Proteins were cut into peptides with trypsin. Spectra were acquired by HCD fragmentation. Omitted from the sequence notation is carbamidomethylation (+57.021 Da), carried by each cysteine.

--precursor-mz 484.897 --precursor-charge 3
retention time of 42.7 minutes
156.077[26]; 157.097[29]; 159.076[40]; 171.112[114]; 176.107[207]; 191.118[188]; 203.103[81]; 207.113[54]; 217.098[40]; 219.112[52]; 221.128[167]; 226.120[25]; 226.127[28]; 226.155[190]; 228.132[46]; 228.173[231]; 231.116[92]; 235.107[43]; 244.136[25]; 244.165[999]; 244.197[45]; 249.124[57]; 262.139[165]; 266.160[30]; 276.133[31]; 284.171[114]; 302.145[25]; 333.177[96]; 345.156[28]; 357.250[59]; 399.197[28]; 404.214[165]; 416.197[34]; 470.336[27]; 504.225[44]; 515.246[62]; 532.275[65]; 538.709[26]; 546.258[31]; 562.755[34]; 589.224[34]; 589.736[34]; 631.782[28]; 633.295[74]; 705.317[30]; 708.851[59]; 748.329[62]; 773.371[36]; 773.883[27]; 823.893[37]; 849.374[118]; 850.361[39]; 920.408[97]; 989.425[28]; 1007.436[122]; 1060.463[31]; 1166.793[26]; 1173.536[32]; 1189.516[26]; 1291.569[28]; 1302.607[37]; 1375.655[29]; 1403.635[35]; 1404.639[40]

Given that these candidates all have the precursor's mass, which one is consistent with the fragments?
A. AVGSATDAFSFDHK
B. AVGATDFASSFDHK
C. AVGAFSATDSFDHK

C; AVGAFSATDSFDHK. Looking at matched b and y ions, we get 6 for A, 7 for B and 11 for C.

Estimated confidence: very high
Ion assignments: y9 at 1007.436 | y7 at 849.374 | b2 at 171.112 | y2 at 284.171 | y8 at 920.408 | y5 at 633.295 | y6 at 748.329 | b3 at 228.132 | y9(2+) at 504.225 | y4 at 546.258 | y2-18 at 266.160 | y9-18 at 989.425 | y3 at 399.197